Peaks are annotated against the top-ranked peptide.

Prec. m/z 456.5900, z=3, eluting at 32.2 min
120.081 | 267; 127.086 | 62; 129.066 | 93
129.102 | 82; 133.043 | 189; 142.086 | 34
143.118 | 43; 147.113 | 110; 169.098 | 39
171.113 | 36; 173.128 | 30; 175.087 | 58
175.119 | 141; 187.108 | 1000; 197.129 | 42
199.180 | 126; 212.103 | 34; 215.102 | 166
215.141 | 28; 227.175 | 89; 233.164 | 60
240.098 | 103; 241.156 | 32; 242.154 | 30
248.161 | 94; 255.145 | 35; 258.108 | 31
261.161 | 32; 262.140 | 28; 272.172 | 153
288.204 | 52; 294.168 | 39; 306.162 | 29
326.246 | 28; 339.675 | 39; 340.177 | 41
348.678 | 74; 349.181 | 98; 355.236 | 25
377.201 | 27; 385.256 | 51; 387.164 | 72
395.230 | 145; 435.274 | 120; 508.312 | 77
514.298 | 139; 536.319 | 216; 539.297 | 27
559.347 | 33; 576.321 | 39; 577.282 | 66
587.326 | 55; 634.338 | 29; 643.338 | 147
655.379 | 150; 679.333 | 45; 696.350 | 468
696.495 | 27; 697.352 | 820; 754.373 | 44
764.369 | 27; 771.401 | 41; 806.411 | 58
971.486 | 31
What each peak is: y1 +R at 175.119, y2 +P at 272.172, y3 +I at 385.256, y4 +E at 514.298, y5 +E at 643.338, y6 +Q at 771.401, y8 +AE at 971.486, b2 +LI at 227.175, b3 +V at 326.246, y2-NH3 at 255.145, y6-NH3 at 754.373, y6-H2O 2+ at 377.201, a2 at 199.180
Candidate: LIVAAEQEEIPR [firm]
Formula: C60H102N16O20
Monoisotopic mass: 1366.7456 Da
Precursor error: +1.9 ppm
Explained intensity: 16%
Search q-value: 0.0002
Precursor neutral mass: 1366.748 Da
Order not fixed by the main ion series: A5-E6

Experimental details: Biological source: Scophthalmus maximus. Digestion protease: trypsin. How were the spectra acquired? On Q Exactive HF, using HCD.